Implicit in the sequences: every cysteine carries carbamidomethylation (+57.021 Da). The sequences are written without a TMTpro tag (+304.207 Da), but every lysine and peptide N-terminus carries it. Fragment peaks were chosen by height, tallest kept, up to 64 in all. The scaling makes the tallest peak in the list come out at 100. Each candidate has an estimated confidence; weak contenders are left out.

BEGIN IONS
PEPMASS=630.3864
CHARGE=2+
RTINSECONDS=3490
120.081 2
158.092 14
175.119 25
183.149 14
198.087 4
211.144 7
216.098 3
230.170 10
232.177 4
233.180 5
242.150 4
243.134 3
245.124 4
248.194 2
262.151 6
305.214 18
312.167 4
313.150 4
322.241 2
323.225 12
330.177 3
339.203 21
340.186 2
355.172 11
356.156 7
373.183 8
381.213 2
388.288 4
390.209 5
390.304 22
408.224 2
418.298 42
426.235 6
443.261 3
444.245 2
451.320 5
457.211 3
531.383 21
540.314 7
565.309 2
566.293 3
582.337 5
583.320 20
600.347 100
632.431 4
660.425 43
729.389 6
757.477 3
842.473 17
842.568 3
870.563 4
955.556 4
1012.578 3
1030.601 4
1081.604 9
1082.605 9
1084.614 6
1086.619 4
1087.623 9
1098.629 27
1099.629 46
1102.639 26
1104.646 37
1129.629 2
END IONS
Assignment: IIEPIQSR
Confidence: 99%
Other contenders: none in contention
Modified residues: only the fixed ones
Elemental formula: C50[13C]7H99N13[15N]2O16
Intensity explained: 60%
Backbone bonds with an ion: 7 of 7
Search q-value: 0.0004
Protein's organism: Mus musculus
Identified fragments: 158.092: y1-NH3+ | 175.119: y1+ | 183.149: int PI-CO | 198.087: int QS-H2O | 211.144: int PI | 216.098: int QS | 242.150: int IQ | 243.134: int IE | 245.124: y2-NH3+ | 262.151: y2+ | 305.214: whole tag | 339.203: int PIQ | 340.186: int IEP | 373.183: y3-NH3+ | 390.209: y3+ | 390.304: a1+ | 418.298: b1+ | 426.235: int PIQS | 531.383: b2+ | 582.337: y5-H2O+ | 583.320: y5-NH3+ | 600.347: y5+ | 632.431: a3+ | 660.425: b3+ | 729.389: y6+ | 757.477: b4+ | 842.473: y7+ | 842.568: a5+ | 870.563: b5+

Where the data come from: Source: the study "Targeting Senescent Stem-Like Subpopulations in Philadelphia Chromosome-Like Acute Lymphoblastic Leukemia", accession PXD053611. The biological source of the sample is Mus musculus. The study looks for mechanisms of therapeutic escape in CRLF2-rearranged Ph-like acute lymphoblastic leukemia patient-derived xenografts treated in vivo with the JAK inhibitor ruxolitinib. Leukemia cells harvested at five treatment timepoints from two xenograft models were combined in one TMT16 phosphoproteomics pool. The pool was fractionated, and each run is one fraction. Recorded for this sample: run type: fraction series; material: leukemia cells from xenograft; health: CRLF2-rearranged Ph-like B-cell acute lymphoblastic leukemia; treatment: ruxolitinib in vivo; extract: TiO2 phosphopeptide enrichment; mixed channels: ruxolitinib 0, 3, 7, 28, 56 days in two xenograft models; fraction: 16. Enzymatic digestion was performed using trypsin. The fragmentation method was HCD, and the measurements were made on Q Exactive HF.